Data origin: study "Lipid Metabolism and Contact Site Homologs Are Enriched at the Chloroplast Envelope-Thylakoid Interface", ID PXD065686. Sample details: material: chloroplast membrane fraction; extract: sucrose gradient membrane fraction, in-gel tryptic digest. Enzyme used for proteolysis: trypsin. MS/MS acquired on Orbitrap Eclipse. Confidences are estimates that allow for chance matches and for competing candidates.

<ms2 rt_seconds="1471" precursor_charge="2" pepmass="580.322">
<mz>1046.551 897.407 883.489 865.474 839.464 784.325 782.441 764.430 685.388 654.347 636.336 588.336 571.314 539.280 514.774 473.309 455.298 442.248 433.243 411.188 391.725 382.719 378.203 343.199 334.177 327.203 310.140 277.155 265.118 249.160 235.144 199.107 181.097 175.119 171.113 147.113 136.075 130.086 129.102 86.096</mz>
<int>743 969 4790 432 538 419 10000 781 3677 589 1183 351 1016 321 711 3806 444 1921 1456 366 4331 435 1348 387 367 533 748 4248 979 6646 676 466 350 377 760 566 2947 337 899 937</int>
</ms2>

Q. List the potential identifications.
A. IYTPPDPTKK
Match confidence: 99%

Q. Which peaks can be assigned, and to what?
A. 147.113 = y1, 473.309 = y4, 588.336 = y5, 685.388 = y6, 343.199 = y6^2+, 782.441 = y7, 391.725 = y7^2+, 883.489 = y8, 442.248 = y8^2+, 1046.551 = y9, 277.155 = b2, 378.203 = b3, 129.102 = y1-H2O, 130.086 = y1-NH3, 455.298 = y4-H2O, 764.430 = y7-H2O, 382.719 = y7-H2O^2+, 865.474 = y8-H2O, 433.243 = y8-H2O^2+, 514.774 = y9-H2O^2+, 249.160 = a2, 571.314 = precursor-H2O^2+, 171.113 = int(TP-CO), 181.097 = int(TP-H2O), 199.107 = int(TP), 265.118 = int(YT), 310.140 = int(PPD), 327.203 = int(PTK), 411.188 = int(TPPD), 539.280 = int(PDPTK), 636.336 = int(PPDPTK), 86.096 = L/I immonium, 136.075 = Y immonium